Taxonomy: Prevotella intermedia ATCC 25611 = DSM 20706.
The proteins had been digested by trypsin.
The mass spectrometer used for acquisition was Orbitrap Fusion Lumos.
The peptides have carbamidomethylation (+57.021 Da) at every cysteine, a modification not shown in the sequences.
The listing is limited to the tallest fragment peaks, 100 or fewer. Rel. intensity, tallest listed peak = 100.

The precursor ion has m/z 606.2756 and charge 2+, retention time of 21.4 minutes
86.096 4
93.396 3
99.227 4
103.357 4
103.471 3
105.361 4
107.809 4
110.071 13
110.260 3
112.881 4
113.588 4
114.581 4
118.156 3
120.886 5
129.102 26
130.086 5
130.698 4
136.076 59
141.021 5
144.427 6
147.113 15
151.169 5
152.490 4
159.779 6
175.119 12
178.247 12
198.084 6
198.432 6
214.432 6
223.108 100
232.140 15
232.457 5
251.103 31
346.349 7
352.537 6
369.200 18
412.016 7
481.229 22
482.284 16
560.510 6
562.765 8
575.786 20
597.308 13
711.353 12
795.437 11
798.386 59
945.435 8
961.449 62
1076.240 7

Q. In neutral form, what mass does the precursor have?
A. It comes to 1210.537 Da, via (m/z − 1.00728) × 2.

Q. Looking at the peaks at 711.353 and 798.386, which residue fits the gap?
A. It works out to 87.033, which fits serine (S) (residue mass 87.032).

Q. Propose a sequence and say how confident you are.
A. SYYSNDLHGR (99%)

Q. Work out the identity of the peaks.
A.
86.096 Imm-L/I
110.071 Imm-H
136.076 Imm-Y
175.119 y1
223.108 a2
232.140 y2
251.103 b2
369.200 y3
481.229 y8++
482.284 y4
562.765 y9++
597.308 y5
711.353 y6
798.386 y7
961.449 y8

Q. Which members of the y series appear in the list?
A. y1, y2, y3, y4, y5, y6, y7, y8 and y9.

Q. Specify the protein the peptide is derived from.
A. Probable endolytic peptidoglycan transglycosylase RlpA (rlpA, A0A2M8TI23), residues 31 to 40.